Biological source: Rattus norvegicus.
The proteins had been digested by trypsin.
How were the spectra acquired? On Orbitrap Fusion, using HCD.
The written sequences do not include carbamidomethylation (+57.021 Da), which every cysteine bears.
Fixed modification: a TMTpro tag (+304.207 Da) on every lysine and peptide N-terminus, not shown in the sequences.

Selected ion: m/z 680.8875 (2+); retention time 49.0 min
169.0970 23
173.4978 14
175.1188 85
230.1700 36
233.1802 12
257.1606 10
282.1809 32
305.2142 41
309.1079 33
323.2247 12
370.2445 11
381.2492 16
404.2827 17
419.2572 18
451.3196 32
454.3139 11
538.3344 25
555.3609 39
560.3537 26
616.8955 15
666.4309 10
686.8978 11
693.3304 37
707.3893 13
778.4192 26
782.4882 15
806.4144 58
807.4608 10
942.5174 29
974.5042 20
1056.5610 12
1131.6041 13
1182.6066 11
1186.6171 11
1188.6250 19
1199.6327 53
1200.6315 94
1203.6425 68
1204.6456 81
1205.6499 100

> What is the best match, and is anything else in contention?
- NCGGIPALVR [almost certain]

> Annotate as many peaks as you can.
175.12 -> y1; 555.36 -> y5; 782.49 -> y8; 942.52 -> y9; 419.26 -> b1; 693.33 -> b4; 806.41 -> b5; 974.50 -> b7; 257.16 -> y2-NH3; 370.24 -> y3-NH3; 538.33 -> y5-NH3; 778.42 -> a5; 282.18 -> int. IPA; 381.25 -> int. PALV; 305.21 -> tag ion

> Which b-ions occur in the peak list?
b1, b4, b5 and b7.